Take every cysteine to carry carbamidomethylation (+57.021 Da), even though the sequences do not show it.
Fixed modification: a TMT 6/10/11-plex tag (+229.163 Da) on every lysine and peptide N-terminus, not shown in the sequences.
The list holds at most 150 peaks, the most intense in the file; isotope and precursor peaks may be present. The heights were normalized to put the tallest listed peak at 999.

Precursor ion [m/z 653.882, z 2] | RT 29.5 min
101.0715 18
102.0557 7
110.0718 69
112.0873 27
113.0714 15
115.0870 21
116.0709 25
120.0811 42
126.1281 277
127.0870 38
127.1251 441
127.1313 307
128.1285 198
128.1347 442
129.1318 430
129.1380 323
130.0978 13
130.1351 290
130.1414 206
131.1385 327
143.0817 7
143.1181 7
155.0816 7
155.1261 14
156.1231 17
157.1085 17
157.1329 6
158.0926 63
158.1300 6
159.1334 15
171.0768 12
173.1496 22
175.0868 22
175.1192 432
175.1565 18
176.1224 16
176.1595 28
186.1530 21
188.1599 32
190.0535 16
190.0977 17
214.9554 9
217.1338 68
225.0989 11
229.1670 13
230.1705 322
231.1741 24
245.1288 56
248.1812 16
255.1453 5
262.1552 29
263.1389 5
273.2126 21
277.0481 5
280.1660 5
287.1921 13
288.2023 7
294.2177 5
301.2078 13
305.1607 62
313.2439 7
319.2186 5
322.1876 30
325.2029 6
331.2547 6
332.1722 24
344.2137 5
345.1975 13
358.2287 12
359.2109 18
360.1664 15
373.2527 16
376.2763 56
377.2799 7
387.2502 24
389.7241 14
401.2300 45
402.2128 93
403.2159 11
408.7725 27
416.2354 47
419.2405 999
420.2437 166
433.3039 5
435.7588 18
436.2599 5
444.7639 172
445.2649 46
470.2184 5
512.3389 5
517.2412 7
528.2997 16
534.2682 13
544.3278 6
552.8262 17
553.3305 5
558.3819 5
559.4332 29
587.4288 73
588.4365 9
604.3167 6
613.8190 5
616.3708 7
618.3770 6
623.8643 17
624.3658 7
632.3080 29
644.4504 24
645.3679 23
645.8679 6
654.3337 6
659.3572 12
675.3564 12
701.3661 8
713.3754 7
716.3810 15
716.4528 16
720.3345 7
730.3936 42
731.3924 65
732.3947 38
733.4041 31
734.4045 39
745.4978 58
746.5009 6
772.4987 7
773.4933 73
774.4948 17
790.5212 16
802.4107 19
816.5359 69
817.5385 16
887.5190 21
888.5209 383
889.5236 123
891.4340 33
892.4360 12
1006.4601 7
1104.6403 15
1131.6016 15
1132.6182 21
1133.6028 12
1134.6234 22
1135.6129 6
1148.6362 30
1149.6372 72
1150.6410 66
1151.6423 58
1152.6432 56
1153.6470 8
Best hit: KGEDPFR
Confidence: 0.99
Monoisotopic mass: 1305.7447 Da
Organism: Mus musculus
Measured neutral mass: 1305.749 Da
Stretches of unproven order: none
Ion assignments: y1 +R 175.1192; y2 +F 322.1876; y3 +P 419.2405; y4 +D 534.2682; y6 +GE 720.3345; b1 +K 587.4288; b2 +G 644.4504; b3 +E 773.4933; b4 +D 888.5209; b4 2+ 444.7639; y1-H2O 157.1085; y1-NH3 158.0926; y2-NH3 305.1607; y3-H2O 401.2300; y3-NH3 402.2128; y4-NH3 517.2412; b4-H2O 2+ 435.7588; a1 559.4332; a3 745.4978; parent-NH3 2+ 645.3679; int. PF-CO 217.1338; int. PF 245.1288; Imm-E 102.0557; Imm-R-NH3 112.0873; Imm-F 120.0811; tag ion 230.1705; tag reporter 126.1281; tag reporter 127.1251; tag reporter 127.1313; tag reporter 128.1285; tag reporter 128.1347; tag reporter 129.1318; tag reporter 129.1380; tag reporter 130.1351; tag reporter 130.1414; tag reporter 131.1385; y1 iso1 176.1224; tag ion iso1 231.1741; y3-NH3 iso1 403.2159; y3 iso1 420.2437; b4-H2O 2+ iso1 436.2599; b4 2+ iso1 445.2649; b1 iso1 588.4365; parent-NH3 2+ iso1 645.8679; a3 iso1 746.5009; b3 iso1 774.4948; b4 iso1 889.5236

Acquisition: Sample organism: Mus musculus. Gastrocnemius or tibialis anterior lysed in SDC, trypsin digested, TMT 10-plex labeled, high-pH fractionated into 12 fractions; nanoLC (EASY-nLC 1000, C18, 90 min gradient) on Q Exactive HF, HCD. Conditions of this sample: material: skeletal muscle. Enzyme: trypsin. For these measurements the instrument was Q Exactive HF.